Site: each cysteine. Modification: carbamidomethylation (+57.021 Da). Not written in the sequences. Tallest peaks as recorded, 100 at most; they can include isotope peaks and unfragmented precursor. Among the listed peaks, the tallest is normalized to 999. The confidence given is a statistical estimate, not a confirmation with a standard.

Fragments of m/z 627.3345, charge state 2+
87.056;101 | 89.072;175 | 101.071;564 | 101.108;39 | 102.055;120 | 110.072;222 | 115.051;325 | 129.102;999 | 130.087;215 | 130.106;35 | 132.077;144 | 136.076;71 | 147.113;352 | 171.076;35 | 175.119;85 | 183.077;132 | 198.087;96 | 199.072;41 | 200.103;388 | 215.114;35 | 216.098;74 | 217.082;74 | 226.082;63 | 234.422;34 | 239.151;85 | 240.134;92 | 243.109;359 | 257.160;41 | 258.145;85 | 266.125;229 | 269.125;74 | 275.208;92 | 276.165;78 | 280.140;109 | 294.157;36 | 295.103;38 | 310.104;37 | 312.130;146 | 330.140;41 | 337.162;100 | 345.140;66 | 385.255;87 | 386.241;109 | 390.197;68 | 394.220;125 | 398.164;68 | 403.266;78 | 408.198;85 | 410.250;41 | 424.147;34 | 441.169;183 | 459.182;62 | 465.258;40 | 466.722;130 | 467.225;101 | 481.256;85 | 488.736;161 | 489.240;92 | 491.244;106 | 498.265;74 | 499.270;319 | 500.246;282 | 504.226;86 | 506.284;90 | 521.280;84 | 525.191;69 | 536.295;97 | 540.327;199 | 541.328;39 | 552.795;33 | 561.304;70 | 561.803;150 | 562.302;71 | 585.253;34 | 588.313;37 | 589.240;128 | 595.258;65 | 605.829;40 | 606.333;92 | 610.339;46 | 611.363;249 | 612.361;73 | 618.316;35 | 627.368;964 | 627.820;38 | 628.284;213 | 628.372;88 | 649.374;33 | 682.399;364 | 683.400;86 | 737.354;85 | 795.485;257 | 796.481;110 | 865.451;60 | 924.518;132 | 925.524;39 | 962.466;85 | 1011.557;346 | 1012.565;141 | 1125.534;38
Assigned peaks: [(147.113, "y1"), (275.208, "y2"), (403.266, "y3"), (540.327, "y4"), (611.363, "y5"), (682.399, "y6"), (795.485, "y7"), (924.518, "y8"), (1011.557, "y9"), (506.284, "y9++"), (115.051, "b1"), (243.109, "b2"), (330.140, "b3"), (459.182, "b4"), (129.102, "y1-H2O"), (130.087, "y1-NH3"), (385.255, "y3-H2O"), (386.241, "y3-NH3"), (561.304, "y10-H2O++"), (561.803, "y10-NH3++"), (226.082, "b2-NH3"), (312.130, "b3-H2O"), (441.169, "b4-H2O"), (87.056, "a1"), (215.114, "a2"), (280.140, "int AAH"), (337.162, "int AHQ"), (345.140, "int QSE"), (394.220, "int HQK"), (408.198, "int AAHQ"), (465.258, "int AHQK"), (101.071, "imm Q"), (101.108, "imm K"), (102.055, "imm E"), (110.072, "imm H"), (130.106, "y1-H2O M+1"), (541.328, "y4 M+1"), (562.302, "y10-NH3++ M+1"), (612.361, "y5 M+1"), (683.400, "y6 M+1"), (925.524, "y8 M+1"), (1012.565, "y9 M+1")]
Top hit: (carb)-AQSELAAHQKK
Match confidence: 99%
Molecular formula: C52H88N18O18
Calculated mass: 1252.6524 Da
Mass error: +1.6 ppm
Cleavages seen: 10 of 10
Protein: Proteasome subunit alpha type-1 (PSMA1, P25786)
Protein positions: 52-62
Measured neutral mass: 1252.654 Da
Stretches of unproven order: none

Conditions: The biological source of the sample is Homo sapiens. The sample: material: lung tissue; clinical group: adjacent non-tumor lung; method: label-free LC-MS/MS, Q Exactive, basic reversed-phase fractionation; fraction: bRPLC fraction 11. The protease used was trypsin. For these spectra the fragmentation method was HCD.